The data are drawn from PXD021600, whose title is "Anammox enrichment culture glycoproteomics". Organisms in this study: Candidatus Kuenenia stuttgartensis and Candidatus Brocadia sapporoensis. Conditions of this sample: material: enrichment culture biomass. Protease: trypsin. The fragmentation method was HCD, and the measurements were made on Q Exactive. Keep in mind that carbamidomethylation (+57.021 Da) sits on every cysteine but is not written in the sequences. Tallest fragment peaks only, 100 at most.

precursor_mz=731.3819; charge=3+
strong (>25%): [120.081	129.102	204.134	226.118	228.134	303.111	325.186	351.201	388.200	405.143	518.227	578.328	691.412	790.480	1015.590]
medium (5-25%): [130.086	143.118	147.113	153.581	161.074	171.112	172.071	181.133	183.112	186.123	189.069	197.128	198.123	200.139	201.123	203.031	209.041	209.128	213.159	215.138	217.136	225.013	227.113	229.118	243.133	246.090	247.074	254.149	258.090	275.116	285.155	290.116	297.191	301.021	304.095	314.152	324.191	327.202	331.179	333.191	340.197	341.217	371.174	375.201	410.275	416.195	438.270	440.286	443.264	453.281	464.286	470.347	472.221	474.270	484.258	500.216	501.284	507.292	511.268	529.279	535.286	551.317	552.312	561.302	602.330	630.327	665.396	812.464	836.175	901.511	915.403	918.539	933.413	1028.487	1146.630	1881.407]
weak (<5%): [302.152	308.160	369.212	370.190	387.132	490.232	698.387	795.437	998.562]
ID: GGMGIITGMDIMPQVLNLFGK 0.99
Calculated monoisotopic mass: 2191.1203 Da | Precursor mass error: +1.6 ppm | Matched intensity: 58% | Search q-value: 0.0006 | From protein: 2,3-bisphosphoglycerate-independent phosphoglycerate mutase 1 (apgM1, Q1Q1J1) | Species: Kuenenia stuttgartiensis | Neutral mass: 2191.124 Da | Order taken from the database: G1-M3, G8-D10
Assignments: 147.113 -> y_1 | 204.134 -> y_2 | 351.201 -> y_3 | 464.286 -> y_4 | 578.328 -> y_5 | 691.412 -> y_6 | 790.480 -> y_7 | 918.539 -> y_8 | 1015.590 -> y_9 | 1146.630 -> y_10 | 246.090 -> b_3 | 303.111 -> b_4 | 416.195 -> b_5 | 529.279 -> b_6 | 630.327 -> b_7 | 933.413 -> b_10 | 129.102 -> y_1-H2O | 130.086 -> y_1-NH3 | 186.123 -> y_2-H2O | 333.191 -> y_3-H2O | 561.302 -> y_5-NH3 | 901.511 -> y_8-NH3 | 998.562 -> y_9-NH3 | 511.268 -> b_6-H2O | 915.403 -> b_10-H2O | 1028.487 -> b_11-H2O | 275.116 -> a_4 | 388.200 -> a_5 | 501.284 -> a_6 | 602.330 -> a_7 | 290.116 -> internal-TGM | 302.152 -> internal-MGI | 304.095 -> internal-GMD | 325.186 -> internal-PQV | 327.202 -> internal-VLN | 341.217 -> internal-QVL | 375.201 -> internal-NLF | 405.143 -> internal-TGMD | 438.270 -> internal-PQVL | 440.286 -> internal-VLNL | 552.312 -> internal-PQVLN | 665.396 -> internal-PQVLNL | 120.081 -> imm F